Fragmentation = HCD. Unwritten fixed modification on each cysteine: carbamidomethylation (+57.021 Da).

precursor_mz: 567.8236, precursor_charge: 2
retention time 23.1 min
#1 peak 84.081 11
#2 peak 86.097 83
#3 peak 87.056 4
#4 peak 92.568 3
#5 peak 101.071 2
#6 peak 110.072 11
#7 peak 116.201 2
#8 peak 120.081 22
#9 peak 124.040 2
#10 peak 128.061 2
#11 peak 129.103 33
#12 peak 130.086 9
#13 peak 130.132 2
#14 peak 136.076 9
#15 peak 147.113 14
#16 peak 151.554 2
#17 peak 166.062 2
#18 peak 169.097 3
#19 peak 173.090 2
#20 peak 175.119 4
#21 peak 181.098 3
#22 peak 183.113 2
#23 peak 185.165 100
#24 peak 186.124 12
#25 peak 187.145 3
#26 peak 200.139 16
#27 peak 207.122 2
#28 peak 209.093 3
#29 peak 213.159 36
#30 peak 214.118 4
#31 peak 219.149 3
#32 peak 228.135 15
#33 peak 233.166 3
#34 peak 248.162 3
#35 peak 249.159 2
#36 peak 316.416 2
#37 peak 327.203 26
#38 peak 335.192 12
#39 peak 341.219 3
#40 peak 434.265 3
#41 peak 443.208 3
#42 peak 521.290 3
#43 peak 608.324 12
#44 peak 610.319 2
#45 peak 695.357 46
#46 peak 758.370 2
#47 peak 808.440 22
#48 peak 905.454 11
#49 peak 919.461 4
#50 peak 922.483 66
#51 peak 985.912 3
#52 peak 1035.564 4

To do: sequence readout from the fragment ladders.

Taking the precursor at m/z 567.8236 with its charge of 2+, we get a neutral mass of 1133.633 Da.

y series | from C-terminus | start H2O + H+ (19.018):
y1 147.113: +128.095 = K
y2 248.162: +101.049 = T
y3 335.192: +87.030 = S
y4 434.265: +99.073 = V
y5 521.290: +87.025 = S
y6 608.324: +87.034 = S
y7 695.357: +87.033 = S
y8 808.440: +113.083 = L/I
y9 922.483: +114.043 = N
y10 1035.564: +113.081 = L/I
Intact peptide (MH+) less the final y ion: 99.08 = V

The b series goes from the N-terminus, and its starting value is a proton (1.007):
b2 213.159: +212.152 = a gap that could be L/I + V
b3 327.203: +114.044 = N

The matched peptide is VINLSSSVSTK, calculated mass 1133.629 Da. Telling L from I takes more than these masses.

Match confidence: confident
What each peak is:
185.165 → a2
86.097 → imm. L/I
922.483 → y9
695.357 → y7
213.159 → b2
129.103 → y1-H2O
327.203 → b3
808.440 → y8
200.139 → int. IN-CO
228.135 → int. IN
147.113 → y1
608.324 → y6
335.192 → y3
84.081 → imm. K-NH3
905.454 → y9-NH3
130.086 → y1-NH3
87.056 → imm. N
1035.564 → y10
521.290 → y5
248.162 → y2
434.265 → y4
341.219 → int. INL